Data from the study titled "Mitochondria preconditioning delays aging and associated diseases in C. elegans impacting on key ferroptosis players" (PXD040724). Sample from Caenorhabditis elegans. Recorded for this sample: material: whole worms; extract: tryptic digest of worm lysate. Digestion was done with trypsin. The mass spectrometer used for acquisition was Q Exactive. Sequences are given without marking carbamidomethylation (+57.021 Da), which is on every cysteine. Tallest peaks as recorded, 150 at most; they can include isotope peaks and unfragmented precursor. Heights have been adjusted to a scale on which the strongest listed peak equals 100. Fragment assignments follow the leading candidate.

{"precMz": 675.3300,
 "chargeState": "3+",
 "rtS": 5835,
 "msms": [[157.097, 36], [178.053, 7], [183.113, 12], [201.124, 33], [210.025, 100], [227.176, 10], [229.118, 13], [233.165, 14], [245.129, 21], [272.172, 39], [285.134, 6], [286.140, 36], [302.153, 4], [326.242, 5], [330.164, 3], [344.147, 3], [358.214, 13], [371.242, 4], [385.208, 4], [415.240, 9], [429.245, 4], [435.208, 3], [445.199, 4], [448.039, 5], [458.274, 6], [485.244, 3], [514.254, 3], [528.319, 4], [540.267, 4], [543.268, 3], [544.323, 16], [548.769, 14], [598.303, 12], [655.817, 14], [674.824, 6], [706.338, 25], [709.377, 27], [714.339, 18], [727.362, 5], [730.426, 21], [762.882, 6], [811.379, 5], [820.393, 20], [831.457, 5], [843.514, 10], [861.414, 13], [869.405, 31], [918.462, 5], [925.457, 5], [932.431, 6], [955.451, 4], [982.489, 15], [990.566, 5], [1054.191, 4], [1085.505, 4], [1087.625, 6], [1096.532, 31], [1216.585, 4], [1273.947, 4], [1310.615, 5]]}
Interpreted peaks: 157.097 b(2), 201.124 int(VE-CO), 229.118 int(VE), 272.172 y(2), 286.140 b(3), 330.164 int(DLT), 344.147 int(EVD), 371.242 y(3), 385.208 b(4), 435.208 y(8)²⁺, 458.274 y(4), 548.769 y(10)²⁺, 598.303 y(11)²⁺, 655.817 y(12)²⁺, 706.338 y(13)²⁺, 709.377 y(7), 762.882 y(14)²⁺, 811.379 b(8)-H2O, 820.393 y(15)²⁺, 861.414 y(16)-NH3²⁺, 869.405 y(8), 982.489 y(9), 1096.532 y(10), 1310.615 y(12)
Best candidate: GVEVDLTDVNLCGGHSVPR
Confidence in the match: 99%
Modifications: only the fixed ones | Elemental formula: C84H138N26O30S | Mass error: -5.5 ppm | Explained intensity: 53% | Cleavages seen: 14 of 18 | Source protein: fumarate reductase (NADH) (CELE_F48E8.3, Q09567) | Taxon: Caenorhabditis elegans | Neutral mass: 2022.968 Da